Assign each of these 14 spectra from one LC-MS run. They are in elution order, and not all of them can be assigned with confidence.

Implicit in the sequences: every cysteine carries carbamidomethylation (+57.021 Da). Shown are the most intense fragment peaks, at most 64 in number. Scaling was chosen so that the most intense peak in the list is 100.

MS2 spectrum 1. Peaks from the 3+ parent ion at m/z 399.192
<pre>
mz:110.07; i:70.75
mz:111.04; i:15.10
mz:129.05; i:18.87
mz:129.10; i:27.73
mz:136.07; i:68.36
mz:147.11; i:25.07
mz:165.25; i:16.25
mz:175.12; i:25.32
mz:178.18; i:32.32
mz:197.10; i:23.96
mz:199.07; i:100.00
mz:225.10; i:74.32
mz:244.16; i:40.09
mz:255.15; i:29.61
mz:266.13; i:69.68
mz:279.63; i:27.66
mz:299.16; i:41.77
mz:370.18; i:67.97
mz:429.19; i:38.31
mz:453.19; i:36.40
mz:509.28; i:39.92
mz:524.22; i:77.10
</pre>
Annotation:
  110.07 imm. H
  129.10 y(1)-H2O
  136.07 imm. Y
  147.11 y(1)
  197.10 a(2)
  225.10 b(2)
  244.16 y(2)
  255.15 y(4)^2
  266.13 internal-HQ
  370.18 y(9)^3
  429.19 internal-YHQ
  453.19 b(4)
  509.28 y(4)
  524.22 b(5)
Interpretation: SHNNAYHQPK [firm, 99%]
Calculated mass: 1194.5530 Da

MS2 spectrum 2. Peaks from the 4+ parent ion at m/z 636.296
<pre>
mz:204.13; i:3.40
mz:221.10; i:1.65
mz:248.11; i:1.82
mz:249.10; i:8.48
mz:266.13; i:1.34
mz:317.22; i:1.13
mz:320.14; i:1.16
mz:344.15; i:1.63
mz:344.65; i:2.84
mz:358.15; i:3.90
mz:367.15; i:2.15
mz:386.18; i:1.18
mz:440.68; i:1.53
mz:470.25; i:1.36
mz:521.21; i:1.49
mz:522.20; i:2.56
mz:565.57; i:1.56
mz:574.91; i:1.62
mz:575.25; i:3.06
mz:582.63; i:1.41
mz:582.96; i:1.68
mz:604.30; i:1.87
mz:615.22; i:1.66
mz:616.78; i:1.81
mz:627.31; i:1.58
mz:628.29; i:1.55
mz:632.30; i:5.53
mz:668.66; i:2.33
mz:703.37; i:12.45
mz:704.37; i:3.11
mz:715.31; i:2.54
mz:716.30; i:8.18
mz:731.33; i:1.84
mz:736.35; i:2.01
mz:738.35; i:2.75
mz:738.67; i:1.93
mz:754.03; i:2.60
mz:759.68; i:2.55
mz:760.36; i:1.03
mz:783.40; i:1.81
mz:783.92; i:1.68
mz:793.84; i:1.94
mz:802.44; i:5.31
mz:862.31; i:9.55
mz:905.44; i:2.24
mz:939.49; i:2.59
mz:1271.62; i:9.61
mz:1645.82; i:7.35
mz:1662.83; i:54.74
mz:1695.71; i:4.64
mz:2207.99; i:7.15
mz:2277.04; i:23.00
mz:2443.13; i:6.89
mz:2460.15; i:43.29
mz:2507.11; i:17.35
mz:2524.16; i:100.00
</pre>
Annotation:
  204.13 y(2)
  248.11 b(2)-H2O
  249.10 b(2)-NH3
  266.13 b(2)
  317.22 y(3)
  320.14 b(3)-NH3
  358.15 b(7)-H2O^2
  367.15 b(7)^2
  470.25 y(10)^2
  521.21 b(5)-H2O
  522.20 b(5)-NH3
  668.66 y(19)^3
  703.37 y(8)
  759.68 y(22)^3
  783.40 y(15)^2
  793.84 b(14)-NH3^2
  802.44 y(9)
  862.31 b(8)-H2O
  905.44 y(17)^2
  939.49 y(10)
  1645.82 y(16)-NH3
  1662.83 y(16)
  2277.04 y(22)
Interpretation: QHASN[Deamidated]GHM[Oxidation]PNQQQQHVAGGSNIGK [good, 90%]
Calculated mass: 2541.1527 Da

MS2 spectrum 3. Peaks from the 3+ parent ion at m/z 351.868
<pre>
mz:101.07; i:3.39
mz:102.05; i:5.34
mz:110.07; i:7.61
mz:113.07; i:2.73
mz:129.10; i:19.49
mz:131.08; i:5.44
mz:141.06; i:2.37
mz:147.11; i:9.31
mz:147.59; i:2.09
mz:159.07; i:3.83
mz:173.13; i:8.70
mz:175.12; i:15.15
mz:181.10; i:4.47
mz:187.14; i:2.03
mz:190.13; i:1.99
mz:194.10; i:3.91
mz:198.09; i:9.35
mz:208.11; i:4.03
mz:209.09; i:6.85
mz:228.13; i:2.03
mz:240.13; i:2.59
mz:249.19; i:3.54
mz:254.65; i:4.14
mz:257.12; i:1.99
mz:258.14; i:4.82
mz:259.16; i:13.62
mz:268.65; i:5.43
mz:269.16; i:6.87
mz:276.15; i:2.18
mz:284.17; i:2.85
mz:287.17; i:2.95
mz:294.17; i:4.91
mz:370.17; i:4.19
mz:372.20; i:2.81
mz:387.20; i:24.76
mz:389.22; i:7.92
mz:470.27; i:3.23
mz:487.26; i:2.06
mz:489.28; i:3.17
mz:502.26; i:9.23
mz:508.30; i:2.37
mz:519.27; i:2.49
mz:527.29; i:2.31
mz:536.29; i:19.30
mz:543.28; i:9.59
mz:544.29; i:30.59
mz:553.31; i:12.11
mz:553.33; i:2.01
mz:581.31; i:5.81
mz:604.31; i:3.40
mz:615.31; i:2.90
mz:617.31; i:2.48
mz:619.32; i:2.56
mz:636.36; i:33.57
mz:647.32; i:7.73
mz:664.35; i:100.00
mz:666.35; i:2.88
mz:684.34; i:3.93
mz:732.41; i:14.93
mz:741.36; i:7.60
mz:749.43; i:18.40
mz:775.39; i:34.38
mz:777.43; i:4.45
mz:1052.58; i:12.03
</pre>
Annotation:
  101.07 imm. Q
  102.05 imm. E
  110.07 imm. H
  129.10 y(1)-H2O
  147.11 y(1)
  147.59 b(2)^2
  258.14 y(2)-H2O
  268.65 b(4)^2
  276.15 y(2)
  294.17 b(2)
  389.22 b(6)^2
  508.30 a(4)
  519.27 b(4)-NH3
  536.29 b(4)
  636.36 a(5)
  647.32 b(5)-NH3
  664.35 b(5)
  777.43 b(6)
  1052.58 prec
Interpretation: HRIEQLEK selected as M+1 [good, 95%]
Calculated mass: 1051.5774 Da

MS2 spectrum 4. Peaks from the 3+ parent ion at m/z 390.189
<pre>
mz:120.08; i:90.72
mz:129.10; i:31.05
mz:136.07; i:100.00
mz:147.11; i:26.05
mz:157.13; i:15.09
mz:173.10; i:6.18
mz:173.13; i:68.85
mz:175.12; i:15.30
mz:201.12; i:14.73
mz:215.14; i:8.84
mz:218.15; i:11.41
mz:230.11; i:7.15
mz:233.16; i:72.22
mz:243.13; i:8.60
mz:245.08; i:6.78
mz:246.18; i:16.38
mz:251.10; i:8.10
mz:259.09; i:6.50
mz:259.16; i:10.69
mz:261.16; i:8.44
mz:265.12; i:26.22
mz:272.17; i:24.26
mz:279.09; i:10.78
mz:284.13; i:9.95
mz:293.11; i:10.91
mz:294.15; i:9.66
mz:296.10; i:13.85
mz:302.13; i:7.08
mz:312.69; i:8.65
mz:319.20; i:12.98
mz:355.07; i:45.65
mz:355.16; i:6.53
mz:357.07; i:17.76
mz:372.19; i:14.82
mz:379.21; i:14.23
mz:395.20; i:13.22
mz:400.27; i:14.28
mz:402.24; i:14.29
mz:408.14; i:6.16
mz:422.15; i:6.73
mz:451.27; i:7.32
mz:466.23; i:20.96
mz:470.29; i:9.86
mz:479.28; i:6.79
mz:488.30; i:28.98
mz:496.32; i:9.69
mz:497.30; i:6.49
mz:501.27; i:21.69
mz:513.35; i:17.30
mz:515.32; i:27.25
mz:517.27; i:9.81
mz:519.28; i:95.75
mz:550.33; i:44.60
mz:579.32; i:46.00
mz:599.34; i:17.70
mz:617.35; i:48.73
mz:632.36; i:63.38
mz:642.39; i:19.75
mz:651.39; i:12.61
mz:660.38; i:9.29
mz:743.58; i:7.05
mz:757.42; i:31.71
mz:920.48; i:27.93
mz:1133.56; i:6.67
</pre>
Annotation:
  136.07 imm. Y
  175.12 y(1)
  272.17 y(2)
  312.69 y(5)-H2O^2
  379.21 y(6)^2
  400.27 y(3)
  496.32 y(4)-NH3
  513.35 y(4)
  642.39 y(5)
  757.42 y(6)
  920.48 y(7)
Interpretation: SCYDELKPR selected as M+1 [firm, 99%]
Calculated mass: 1166.5390 Da

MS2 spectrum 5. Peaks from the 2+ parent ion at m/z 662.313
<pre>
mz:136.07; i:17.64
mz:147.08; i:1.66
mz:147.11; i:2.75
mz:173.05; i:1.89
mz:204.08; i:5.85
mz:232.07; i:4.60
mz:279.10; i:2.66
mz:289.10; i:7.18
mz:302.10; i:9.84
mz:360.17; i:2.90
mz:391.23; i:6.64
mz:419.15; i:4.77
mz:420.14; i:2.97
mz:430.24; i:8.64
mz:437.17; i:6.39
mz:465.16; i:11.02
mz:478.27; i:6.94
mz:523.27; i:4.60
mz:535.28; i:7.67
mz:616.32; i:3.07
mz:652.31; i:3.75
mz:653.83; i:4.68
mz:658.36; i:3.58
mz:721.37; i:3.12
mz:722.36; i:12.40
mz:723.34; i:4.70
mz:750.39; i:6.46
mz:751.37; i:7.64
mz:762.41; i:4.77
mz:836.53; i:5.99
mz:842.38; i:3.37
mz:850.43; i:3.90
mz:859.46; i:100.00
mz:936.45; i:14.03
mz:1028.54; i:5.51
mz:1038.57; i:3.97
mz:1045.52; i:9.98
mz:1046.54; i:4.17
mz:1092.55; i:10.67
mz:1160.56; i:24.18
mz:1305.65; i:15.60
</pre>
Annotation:
  136.07 imm. Y
  147.11 y(1)
  279.10 b(2)
  302.10 internal-N[Deamidated]GE
  391.23 y(3)
  430.24 y(8)^2
  437.17 a(4)
  465.16 b(4)
  478.27 y(4)
  523.27 y(10)^2
  535.28 y(5)
  762.41 y(7)
  859.46 y(8)
  1045.52 y(10)
  1160.56 y(11)
Interpretation: YN[Deamidated]GEPVQGSPFK [firm, 99%]
Calculated mass: 1322.6143 Da

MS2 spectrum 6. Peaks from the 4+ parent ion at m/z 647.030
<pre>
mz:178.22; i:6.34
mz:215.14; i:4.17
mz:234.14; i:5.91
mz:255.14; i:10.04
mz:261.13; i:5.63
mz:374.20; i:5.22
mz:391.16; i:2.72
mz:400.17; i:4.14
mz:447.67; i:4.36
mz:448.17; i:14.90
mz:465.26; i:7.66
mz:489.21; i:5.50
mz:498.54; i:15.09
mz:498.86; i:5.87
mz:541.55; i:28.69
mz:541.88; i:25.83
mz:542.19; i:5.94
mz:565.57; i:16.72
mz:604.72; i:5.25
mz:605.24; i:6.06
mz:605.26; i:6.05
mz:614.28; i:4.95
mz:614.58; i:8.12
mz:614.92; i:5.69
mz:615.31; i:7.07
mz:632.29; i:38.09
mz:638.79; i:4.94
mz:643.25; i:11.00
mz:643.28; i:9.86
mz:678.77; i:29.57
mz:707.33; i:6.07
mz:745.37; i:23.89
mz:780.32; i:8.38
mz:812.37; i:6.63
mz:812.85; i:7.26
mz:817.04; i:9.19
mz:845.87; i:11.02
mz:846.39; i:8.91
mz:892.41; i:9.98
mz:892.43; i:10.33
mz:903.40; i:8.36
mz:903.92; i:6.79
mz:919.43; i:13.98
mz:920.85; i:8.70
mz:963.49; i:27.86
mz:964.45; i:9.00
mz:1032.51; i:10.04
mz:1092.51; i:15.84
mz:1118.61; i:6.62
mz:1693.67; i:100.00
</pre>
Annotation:
  234.14 y(2)
  391.16 internal-QFD
  400.17 b(3)
  448.17 b(8)^2
  498.54 b(13)^3
  541.55 b(14)^3
  614.28 y(6)-H2O
  615.31 y(11)^2
  632.29 y(6)
  643.25 b(6)
  678.77 b(12)^2
  745.37 y(7)
  780.32 b(7)
  845.87 y(15)^2
  892.43 y(8)
  903.40 y(16)^2
  963.49 y(9)
  1092.51 y(10)
  1693.67 b(15)
Interpretation: HFDGGEHN[Deamidated]AQFDHEAFLGPDESK [fair, 80%]; else HFDGGEHNAQ[Deamidated]FDHEAFLGPDESK [speculative, 15%]
The fragments leave the site open.

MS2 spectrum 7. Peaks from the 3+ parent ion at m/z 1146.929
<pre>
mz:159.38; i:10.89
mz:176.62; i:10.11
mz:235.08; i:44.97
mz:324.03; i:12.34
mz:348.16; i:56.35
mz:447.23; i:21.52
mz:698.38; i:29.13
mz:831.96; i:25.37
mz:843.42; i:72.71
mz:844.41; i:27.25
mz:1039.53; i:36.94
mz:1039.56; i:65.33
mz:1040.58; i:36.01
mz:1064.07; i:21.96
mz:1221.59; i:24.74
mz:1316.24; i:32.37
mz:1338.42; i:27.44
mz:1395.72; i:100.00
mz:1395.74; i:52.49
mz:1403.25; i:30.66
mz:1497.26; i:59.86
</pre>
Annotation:
  235.08 b(2)
  348.16 b(3)
  447.23 b(4)
  843.42 y(8)
  1039.53 y(10)
  1064.07 y(22)^2
  1395.72 y(14)
Interpretation: SM[Oxidation]IVTSSSTSTITKPAPAPVAPTSAPVPEQN[Deamidated]GVAK [tentative, 55%]; else none of these [tentative, 45%]

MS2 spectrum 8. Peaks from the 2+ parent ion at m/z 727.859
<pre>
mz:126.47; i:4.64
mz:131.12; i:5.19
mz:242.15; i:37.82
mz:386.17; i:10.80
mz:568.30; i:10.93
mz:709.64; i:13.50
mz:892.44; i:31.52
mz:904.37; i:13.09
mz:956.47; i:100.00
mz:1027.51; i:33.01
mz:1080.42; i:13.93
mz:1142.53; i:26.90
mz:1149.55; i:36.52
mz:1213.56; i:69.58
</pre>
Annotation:
  242.15 b(2)
  386.17 internal-QADA
  568.30 y(4)
  956.47 y(7)
  1027.51 y(8)
  1142.53 y(9)
  1213.56 y(10)
Interpretation: IQADAPYQFM[Oxidation]VR [good, 90%]
Calculated mass: 1453.7024 Da; Specificity: one end was not made by the enzyme

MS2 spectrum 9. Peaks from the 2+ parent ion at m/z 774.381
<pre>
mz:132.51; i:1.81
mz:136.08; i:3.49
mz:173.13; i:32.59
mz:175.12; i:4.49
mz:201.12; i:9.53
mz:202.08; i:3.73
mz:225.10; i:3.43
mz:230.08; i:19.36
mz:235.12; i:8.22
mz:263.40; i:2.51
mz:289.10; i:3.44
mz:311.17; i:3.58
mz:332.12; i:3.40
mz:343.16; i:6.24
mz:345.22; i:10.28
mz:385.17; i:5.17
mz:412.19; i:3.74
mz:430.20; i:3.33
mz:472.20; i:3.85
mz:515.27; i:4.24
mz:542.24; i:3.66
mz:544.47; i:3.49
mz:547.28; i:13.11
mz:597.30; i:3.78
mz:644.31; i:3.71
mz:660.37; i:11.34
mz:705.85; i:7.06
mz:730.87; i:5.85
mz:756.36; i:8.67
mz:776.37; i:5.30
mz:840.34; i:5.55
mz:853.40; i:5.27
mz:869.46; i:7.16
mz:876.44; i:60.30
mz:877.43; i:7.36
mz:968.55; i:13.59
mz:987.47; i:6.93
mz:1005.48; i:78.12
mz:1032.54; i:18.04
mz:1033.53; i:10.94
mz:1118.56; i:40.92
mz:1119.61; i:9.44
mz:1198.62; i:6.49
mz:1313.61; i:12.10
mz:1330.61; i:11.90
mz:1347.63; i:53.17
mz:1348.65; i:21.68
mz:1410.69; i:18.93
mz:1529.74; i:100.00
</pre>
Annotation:
  173.13 a(2)
  175.12 y(1)
  201.12 b(2)
  202.08 internal-N[Deamidated]N-CO
  230.08 internal-N[Deamidated]N
  343.16 internal-IN[Deamidated]N
  345.22 y(3)
  412.19 b(4)-H2O
  430.20 b(4)
  472.20 internal-N[Deamidated]NLE
  547.28 y(5)
  660.37 y(6)
  730.87 y(13)^2
  876.44 y(8)
  987.47 y(9)-H2O
  1005.48 y(9)
  1118.56 y(10)
  1330.61 y(12)-NH3
  1347.63 y(12)
Interpretation: SIN[Deamidated]NLETDLSDGLR [tentative, 50%]; else SINN[Deamidated]LETDLSDGLR [tentative, 45%]
The fragments leave the site open.

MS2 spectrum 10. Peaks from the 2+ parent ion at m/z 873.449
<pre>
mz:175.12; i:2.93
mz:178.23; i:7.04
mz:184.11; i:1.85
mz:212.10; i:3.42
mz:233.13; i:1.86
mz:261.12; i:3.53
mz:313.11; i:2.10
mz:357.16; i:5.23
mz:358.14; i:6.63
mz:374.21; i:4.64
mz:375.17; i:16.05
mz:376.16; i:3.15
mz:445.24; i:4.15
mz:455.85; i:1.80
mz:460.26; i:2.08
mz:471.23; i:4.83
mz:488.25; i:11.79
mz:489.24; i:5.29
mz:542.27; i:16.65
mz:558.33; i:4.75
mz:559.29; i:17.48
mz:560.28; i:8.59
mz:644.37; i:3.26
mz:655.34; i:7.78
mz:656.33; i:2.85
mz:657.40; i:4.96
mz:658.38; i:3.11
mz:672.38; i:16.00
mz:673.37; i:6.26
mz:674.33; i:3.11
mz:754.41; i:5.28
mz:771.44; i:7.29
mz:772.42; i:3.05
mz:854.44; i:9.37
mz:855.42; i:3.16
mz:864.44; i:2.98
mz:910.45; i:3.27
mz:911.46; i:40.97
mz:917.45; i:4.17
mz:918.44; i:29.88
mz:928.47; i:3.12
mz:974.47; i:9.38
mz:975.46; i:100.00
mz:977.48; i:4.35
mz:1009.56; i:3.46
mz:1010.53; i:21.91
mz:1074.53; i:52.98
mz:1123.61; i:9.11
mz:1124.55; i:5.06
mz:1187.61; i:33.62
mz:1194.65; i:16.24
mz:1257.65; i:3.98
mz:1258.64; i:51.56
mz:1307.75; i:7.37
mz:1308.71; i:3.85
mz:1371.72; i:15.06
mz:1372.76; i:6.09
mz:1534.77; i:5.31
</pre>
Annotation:
  175.12 y(1)
  184.11 a(2)
  212.10 b(2)
  357.16 b(3)-H2O
  358.14 b(3)-NH3
  374.21 internal-PYL
  375.17 b(3)
  445.24 internal-PYLA
  471.23 b(4)-NH3
  488.25 b(4)
  542.27 b(5)-NH3
  558.33 internal-PYLAL
  559.29 b(5)
  655.34 b(6)-NH3
  656.33 y(5)-H2O
  657.40 internal-PYLALV
  672.38 b(6)
  754.41 b(7)-NH3
  771.44 b(7)
  854.44 y(7)-CH4SO
  864.44 prec-H2O^2
  911.46 y(8)-CH4SO
  918.44 y(7)
  975.46 y(8)
  1010.53 y(9)-CH4SO
  1074.53 y(9)
  1123.61 y(10)-CH4SO
  1187.61 y(10)
  1194.65 y(11)-CH4SO
  1258.64 y(11)
  1371.72 y(12)
  1534.77 y(13)
Interpretation: NPYLALVGPM[Oxidation]EQ[Deamidated]QLR [tentative, 50%]; else NPYLALVGPM[Oxidation]EQQ[Deamidated]LR [tentative, 45%]
The fragments leave the site open.

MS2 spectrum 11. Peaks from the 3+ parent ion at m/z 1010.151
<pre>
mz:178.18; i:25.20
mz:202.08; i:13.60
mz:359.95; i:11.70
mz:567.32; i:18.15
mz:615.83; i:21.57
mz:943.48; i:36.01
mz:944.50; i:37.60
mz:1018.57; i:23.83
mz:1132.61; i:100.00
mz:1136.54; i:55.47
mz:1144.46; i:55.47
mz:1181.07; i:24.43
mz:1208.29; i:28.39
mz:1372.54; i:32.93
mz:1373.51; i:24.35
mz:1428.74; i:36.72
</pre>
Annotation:
  1018.57 b(9)
  1132.61 b(10)
  1372.54 y(12)
Interpretation: LAEVQHNLLNPVVEVDLCETM[Oxidation]SCGAGR selected as M+1 [tentative, 60%]; else none of these [tentative, 40%]

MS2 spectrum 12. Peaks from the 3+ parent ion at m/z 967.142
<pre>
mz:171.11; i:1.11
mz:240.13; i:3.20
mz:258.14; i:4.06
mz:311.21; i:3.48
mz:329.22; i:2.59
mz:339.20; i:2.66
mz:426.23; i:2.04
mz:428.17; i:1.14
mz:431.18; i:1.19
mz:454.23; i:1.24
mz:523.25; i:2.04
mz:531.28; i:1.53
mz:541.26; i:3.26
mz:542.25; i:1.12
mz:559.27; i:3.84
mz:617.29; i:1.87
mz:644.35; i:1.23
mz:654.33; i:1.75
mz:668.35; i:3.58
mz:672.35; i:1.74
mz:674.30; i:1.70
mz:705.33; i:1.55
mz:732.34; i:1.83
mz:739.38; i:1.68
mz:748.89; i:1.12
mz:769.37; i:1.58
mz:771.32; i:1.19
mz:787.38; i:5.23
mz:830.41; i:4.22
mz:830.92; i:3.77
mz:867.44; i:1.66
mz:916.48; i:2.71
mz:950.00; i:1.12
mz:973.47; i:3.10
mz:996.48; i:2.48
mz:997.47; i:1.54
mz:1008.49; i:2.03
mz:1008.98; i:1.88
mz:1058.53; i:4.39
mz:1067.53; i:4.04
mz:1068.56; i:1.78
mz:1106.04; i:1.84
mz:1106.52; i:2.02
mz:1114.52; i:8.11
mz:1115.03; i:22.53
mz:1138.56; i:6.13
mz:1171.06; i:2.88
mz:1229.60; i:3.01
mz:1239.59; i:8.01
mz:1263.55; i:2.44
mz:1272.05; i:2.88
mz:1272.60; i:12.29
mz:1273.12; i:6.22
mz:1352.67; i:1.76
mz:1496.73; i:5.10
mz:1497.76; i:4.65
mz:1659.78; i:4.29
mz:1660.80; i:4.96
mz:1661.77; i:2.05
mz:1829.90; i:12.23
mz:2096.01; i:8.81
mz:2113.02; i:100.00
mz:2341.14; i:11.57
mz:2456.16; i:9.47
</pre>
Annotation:
  171.11 b(2)
  240.13 b(3)-H2O
  258.14 b(3)
  339.20 b(4)-H2O
  426.23 b(5)-H2O
  431.18 internal-SDID
  454.23 internal-PAN[Deamidated]GI
  531.28 y(4)
  541.26 b(6)-H2O
  559.27 b(6)
  617.29 internal-PAN[Deamidated]GIY
  654.33 b(7)-H2O
  668.35 y(5)
  672.35 b(7)
  739.38 y(6)
  748.89 y(14)^2
  769.37 b(8)-H2O
  787.38 b(8)
  830.41 y(15)^2
  867.44 y(7)
  996.48 y(8)
  1008.49 y(19)^2
  1067.53 y(9)
  1106.04 y(21)-NH3^2
  1114.52 y(21)^2
  1138.56 y(10)
  1171.06 y(22)^2
  1239.59 y(11)
  1352.67 y(12)
  1496.73 y(14)
  1659.78 y(15)
  1660.80 b(17)
  1829.90 y(17)
  2096.01 y(20)-NH3
  2113.02 y(20)
  2341.14 y(22)
  2456.16 y(23)
Interpretation: IGSVSDIDPAN[Deamidated]GIYGSLTAAEQAHQQQK [good, 95%]
Calculated mass: 2898.3995 Da

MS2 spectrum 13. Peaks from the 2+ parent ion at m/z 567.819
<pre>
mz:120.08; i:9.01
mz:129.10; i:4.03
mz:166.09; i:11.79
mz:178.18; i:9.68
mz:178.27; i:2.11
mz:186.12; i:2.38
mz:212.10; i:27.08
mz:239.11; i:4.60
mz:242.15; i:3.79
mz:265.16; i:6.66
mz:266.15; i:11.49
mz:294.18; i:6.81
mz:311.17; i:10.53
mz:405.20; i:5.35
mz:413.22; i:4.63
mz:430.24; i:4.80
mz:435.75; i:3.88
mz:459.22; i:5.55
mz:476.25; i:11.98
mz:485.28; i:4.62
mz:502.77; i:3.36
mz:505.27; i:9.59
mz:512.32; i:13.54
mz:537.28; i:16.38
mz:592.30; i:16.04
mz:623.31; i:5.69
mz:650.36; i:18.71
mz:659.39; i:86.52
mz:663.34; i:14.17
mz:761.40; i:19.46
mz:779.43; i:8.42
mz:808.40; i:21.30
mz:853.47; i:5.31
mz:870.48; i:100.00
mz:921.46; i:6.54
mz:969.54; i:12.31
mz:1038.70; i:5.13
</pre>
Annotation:
  120.08 imm. F
  166.09 y(1)
  212.10 internal-PN
  242.15 internal-QL
  265.16 y(2)
  311.17 internal-PNV
  435.75 b(8)^2
  459.22 y(4)-NH3
  476.25 y(4)
  485.28 b(9)^2
  512.32 b(5)
  659.39 b(6)
  870.48 b(8)
  969.54 b(9)
Interpretation: KQLAAFPNVF [fair, 70%]; else none of these [speculative, 30%]

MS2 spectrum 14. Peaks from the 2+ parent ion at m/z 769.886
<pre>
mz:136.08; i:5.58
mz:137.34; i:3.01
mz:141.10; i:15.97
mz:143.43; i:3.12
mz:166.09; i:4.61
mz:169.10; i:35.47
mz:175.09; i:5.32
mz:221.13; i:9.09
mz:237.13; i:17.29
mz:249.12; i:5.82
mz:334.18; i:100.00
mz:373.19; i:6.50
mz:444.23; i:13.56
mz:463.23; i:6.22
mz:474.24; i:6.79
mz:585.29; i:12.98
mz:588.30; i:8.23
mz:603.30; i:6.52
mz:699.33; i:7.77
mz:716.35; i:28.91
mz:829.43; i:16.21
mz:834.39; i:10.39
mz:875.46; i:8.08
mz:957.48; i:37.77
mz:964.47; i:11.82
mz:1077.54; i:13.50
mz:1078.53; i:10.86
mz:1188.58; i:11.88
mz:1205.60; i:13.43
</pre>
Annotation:
  141.10 internal-PA-CO
  166.09 y(1)
  169.10 internal-PA
  221.13 a(2)
  237.13 y(2)
  249.12 b(2)
  334.18 y(3)
  474.24 b(5)
  603.30 b(6)-H2O
  1077.54 b(10)
  1188.58 b(11)-NH3
  1205.60 b(11)
Interpretation: FTPGAFTNQIQPAF [good, 90%]
Calculated mass: 1537.7565 Da; Specificity: one end was not made by the enzyme

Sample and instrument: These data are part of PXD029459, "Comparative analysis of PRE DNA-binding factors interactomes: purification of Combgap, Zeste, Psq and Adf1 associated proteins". Sample species: Drosophila melanogaster. S2 nuclear extract immunoprecipitated with antibody-coupled protein A Sepharose, SDS elution, TCA precipitation, SDC reduction/alkylation, trypsin digestion, SDB-RPS StageTip cleanup; nanoLC C18 reverse phase, Orbitrap Fusion Lumos, DDA with HCD. Recorded for this sample: strain: S2 cells; material: nuclear extract; extract: immunoprecipitation eluate. Digested with trypsin. These spectra were measured on Orbitrap Fusion Lumos.